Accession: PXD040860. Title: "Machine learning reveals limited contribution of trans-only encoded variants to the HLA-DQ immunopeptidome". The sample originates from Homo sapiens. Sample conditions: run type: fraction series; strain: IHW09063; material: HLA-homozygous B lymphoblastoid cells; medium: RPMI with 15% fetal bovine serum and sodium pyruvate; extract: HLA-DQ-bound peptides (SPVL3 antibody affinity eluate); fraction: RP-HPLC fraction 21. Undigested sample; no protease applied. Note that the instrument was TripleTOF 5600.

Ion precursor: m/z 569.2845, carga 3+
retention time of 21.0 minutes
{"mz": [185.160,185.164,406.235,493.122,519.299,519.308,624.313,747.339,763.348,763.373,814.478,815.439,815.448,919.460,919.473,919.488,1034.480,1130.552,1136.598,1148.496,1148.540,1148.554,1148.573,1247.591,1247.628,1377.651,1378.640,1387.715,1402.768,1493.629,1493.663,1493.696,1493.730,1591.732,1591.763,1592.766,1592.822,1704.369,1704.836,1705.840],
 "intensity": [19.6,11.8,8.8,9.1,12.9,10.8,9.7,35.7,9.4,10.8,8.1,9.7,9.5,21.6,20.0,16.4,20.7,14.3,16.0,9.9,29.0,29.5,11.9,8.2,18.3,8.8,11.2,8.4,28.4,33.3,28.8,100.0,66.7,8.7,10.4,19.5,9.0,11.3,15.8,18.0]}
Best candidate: LVDMVNDGVEDLRCK, probability 99%
PTMs: none; Explained intensity: 34%; Bonds covered: 10 of 14; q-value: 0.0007; From protein: Glutathione S-transferase P (GSTP1, P09211); Position in protein: 89-103; Organism: Homo sapiens; Measured neutral mass: 1704.832 Da; Order not fixed by the main ion series: G8-V9, E10-D11, R13-K15
Assigned peaks: {"406.24": "y3 +RCK", "519.31": "y4 +L", "763.37": "y6 +ED", "919.47": "y8 +GV", "1034.48": "y9 +D", "1148.54": "y10 +N", "1247.59": "y11 +V", "624.31": "y11^2", "1378.64": "y12 +M", "1493.66": "y13 +D", "747.34": "y13^2", "1592.77": "y14 +V", "1130.55": "y10-H2O", "185.16": "a2", "1705.84": "parent"}